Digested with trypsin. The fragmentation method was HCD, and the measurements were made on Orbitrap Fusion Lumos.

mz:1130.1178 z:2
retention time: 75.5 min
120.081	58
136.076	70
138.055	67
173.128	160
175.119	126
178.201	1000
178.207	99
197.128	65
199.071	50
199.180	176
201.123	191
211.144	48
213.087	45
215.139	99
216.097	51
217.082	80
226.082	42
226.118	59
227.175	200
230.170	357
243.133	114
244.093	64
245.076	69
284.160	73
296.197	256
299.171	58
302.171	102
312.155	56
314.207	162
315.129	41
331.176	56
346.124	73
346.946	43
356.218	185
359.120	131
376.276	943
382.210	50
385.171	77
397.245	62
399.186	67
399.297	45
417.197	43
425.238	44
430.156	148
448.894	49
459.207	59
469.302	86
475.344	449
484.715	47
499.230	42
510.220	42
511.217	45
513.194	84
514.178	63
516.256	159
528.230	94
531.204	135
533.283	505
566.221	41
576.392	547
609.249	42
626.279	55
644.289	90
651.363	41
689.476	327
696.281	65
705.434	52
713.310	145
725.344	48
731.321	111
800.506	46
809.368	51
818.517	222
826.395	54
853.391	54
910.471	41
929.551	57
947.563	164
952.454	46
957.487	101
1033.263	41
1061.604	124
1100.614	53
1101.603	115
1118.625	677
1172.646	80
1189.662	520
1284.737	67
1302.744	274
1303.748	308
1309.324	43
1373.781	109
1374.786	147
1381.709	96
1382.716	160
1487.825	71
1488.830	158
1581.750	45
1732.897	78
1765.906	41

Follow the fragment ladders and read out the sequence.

With a charge of 2+, the precursor at m/z 1130.1178 amounts to 2258.221 Da as a neutral molecule.

y series from the C-terminal end, starting value H2O + H+ (19.018):
y1 376.276: +357.258 = K(+229.16)
y2 475.344: +99.068 = V
y3 576.392: +101.048 = T
y4 689.476: +113.084 = L/I
y5 818.517: +129.041 = E
y6 947.563: +129.046 = E
y7 1061.604: +114.041 = N
y8 1118.625: +57.021 = G
y9 1189.662: +71.037 = A
y10 1302.744: +113.082 = L/I
y11 1373.781: +71.037 = A
y12 1487.825: +114.044 = N
Beyond the last y ion, up to the whole peptide (MH+): 771.40 = an unread stretch

Start at 1.007 (a proton) and follow the b series from the N-terminus:
b2 227.175: +226.168 = perhaps L/I + L/I
b3 314.207: +87.032 = S
b(n) 957.487: +643.280 = an unread stretch

Between the cleavages of b 314.207 and y 1487.825, by the precursor mass: 458.20 = an unread stretch

That gives [gap 226.168]S[gap 458.20]NALAGNEELTVK(tmt); these steps do not settle the rest. Each L may be isoleucine.

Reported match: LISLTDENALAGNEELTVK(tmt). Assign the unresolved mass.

- LI: calculated 226.168, observed 226.168
- LTDE: calculated 458.201, observed 458.20
The peptide's calculated mass is 2258.221 Da.

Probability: 0.99
Explained peaks: int(IS-CO) = 173.128 | int(LT-H2O) = 197.128 | int(TD-H2O) = 199.071 | a2 = 199.180 | int(IS) = 201.123 | int(LT) = 215.139 | int(EN-CO) = 216.097 | int(TD) = 217.082 | int(EN-H2O) = 226.082 | b2 = 227.175 | intact tag = 230.170 | int(EL) = 243.133 | int(EN) = 244.093 | int(DE) = 245.076 | int(SLT-H2O) = 284.160 | b3-H2O = 296.197 | int(NAL) = 299.171 | int(SLT) = 302.171 | b3 = 314.207 | int(ENA) = 315.129 | int(TDE) = 346.124 | int(DEN) = 359.120 | y1 = 376.276 | int(SLTD) = 417.197 | int(DENA) = 430.156 | int(LTDE) = 459.207 | y2 = 475.344 | y3 = 576.392 | y4 = 689.476 | y5-H2O = 800.506 | y5 = 818.517 | y6-H2O = 929.551 | y6 = 947.563 | b9 = 957.487 | y7 = 1061.604 | y8-H2O = 1100.614 | y8-NH3 = 1101.603 | y8 = 1118.625 | y9 = 1189.662 | y10-H2O = 1284.737 | y10 = 1302.744 | y10 13C = 1303.748 | y11 = 1373.781 | y11 13C = 1374.786 | y12 = 1487.825